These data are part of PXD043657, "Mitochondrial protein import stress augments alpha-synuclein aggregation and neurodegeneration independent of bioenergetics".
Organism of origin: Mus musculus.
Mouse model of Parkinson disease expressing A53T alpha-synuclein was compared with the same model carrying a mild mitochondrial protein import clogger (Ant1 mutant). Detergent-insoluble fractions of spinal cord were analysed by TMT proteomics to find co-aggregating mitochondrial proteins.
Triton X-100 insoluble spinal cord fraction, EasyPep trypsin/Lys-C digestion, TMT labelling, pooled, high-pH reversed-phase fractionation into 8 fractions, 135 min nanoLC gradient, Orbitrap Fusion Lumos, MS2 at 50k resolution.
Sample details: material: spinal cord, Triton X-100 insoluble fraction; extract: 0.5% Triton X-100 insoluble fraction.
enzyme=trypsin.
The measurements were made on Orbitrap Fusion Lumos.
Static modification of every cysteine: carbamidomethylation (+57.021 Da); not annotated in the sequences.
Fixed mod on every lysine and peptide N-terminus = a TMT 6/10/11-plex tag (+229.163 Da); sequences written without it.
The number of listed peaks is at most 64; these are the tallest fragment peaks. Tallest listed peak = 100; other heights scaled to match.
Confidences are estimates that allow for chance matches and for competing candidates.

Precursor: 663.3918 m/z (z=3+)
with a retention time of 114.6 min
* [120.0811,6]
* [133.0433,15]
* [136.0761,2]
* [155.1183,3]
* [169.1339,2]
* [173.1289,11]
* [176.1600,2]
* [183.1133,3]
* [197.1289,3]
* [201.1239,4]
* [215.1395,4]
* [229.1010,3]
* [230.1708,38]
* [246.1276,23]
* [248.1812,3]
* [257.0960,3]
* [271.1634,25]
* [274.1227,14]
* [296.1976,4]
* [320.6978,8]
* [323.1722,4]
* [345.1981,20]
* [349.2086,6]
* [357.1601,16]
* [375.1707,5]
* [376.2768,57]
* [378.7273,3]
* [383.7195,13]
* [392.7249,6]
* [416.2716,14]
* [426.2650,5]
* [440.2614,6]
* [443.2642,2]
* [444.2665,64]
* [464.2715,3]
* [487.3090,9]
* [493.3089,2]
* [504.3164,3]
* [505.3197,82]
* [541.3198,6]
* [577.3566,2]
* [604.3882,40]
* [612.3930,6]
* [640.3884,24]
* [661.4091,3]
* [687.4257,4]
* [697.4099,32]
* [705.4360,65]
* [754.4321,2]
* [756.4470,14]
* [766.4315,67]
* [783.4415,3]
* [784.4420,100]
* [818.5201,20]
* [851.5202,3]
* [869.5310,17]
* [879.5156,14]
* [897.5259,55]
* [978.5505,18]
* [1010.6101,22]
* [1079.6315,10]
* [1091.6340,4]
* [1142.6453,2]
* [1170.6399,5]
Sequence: DVPVGSIICITVEK 99%
Mods: only the fixed ones; Formula: C83[13C]8H156N18[15N]2O26S; Precursor mass error: +5.3 ppm; Intensity explained: 87%; Bond coverage: 13 of 13; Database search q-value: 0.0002; Species: Mus musculus; Measured neutral mass: 1987.154 Da; Order not fixed by the main ion series: none
Peak labels:
133.04,immonium C(cam)
169.13,internal VP-CO
173.13,internal SI-CO
183.11,internal SI-H2O
197.13,internal VP
201.12,internal SI
215.14,internal IT
230.17,intact tag
246.13,internal IC-CO
274.12,internal IC
296.20,internal VPV
345.20,b(1)
357.16,internal CIT-H2O
375.17,internal CIT
376.28,y(1)
416.27,a(2)
444.27,b(2)
487.31,y(2)-H2O
505.32,y(2)
541.32,b(3)
604.39,y(3)
612.39,a(4)
640.39,b(4)
687.43,y(4)-H2O
697.41,b(5)
705.44,y(4)
756.45,a(6)
766.43,b(6)-H2O
784.44,b(6)
818.52,y(5)
869.53,a(7)
879.52,b(7)-H2O
897.53,b(7)
978.55,y(6)
1010.61,b(8)
1091.63,y(7)
1142.65,a(9)
1170.64,b(9)